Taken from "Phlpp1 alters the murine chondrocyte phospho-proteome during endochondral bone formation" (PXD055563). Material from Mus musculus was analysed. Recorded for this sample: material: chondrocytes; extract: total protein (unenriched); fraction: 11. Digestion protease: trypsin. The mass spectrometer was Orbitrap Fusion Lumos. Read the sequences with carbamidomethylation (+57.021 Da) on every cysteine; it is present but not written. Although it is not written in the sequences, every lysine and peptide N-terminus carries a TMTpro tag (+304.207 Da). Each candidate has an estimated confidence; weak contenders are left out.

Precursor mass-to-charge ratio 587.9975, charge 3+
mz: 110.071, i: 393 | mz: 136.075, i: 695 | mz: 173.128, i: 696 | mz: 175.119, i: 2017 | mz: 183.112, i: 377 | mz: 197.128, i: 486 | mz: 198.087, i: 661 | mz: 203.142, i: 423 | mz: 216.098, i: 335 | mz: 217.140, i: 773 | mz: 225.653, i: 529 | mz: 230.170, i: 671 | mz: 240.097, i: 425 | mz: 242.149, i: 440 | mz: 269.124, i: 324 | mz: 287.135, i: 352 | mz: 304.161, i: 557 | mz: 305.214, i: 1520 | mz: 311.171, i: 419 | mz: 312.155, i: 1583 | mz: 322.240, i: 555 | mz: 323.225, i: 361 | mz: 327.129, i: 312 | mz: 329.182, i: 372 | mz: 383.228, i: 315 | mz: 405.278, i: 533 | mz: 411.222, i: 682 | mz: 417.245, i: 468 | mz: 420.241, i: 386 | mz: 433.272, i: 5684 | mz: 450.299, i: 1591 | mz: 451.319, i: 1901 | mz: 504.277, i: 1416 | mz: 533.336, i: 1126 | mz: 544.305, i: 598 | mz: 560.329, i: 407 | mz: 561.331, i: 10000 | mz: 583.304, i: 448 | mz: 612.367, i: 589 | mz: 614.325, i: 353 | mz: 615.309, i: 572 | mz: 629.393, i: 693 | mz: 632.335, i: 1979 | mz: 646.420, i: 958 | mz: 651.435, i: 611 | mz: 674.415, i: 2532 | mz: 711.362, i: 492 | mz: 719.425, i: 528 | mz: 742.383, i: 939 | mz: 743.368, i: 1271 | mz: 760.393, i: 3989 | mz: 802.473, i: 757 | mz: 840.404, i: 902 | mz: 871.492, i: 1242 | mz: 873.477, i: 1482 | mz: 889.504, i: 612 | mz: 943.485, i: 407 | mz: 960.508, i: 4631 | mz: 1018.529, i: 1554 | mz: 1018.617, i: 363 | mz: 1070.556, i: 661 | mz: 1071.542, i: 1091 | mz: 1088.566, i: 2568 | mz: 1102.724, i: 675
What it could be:
  QQIQSIQQSIER (very strong, 99%)
Modified residues: only the fixed ones; Chemical formula: C68[13C]7H129N21[15N]2O25; Calculated monoisotopic mass: 1760.9706 Da; Explained intensity: 72%; Cleavages seen: 11 of 11; Organism: Mus musculus
Matched peaks: 175.12 y1+; 304.16 y2+; 417.25 y3+; 504.28 y4+; 632.34 y5+; 760.39 y6+; 873.48 y7+; 960.51 y8+; 1088.57 y9+; 433.27 b1+; 561.33 b2+; 674.42 b3+; 802.47 b4+; 889.50 b5+; 287.14 y2-NH3+; 614.33 y5-H2O+; 615.31 y5-NH3+; 742.38 y6-H2O+; 743.37 y6-NH3+; 943.49 y8-NH3+; 1070.56 y9-H2O+; 1071.54 y9-NH3+; 544.31 b2-NH3+; 871.49 b5-H2O+; 405.28 a1+; 533.34 a2+; 646.42 a3+; 198.09 internal-QS-H2O; 216.10 internal-QS; 242.15 internal-QI; 311.17 internal-IQS-H2O; 329.18 internal-IQS; 305.21 whole tag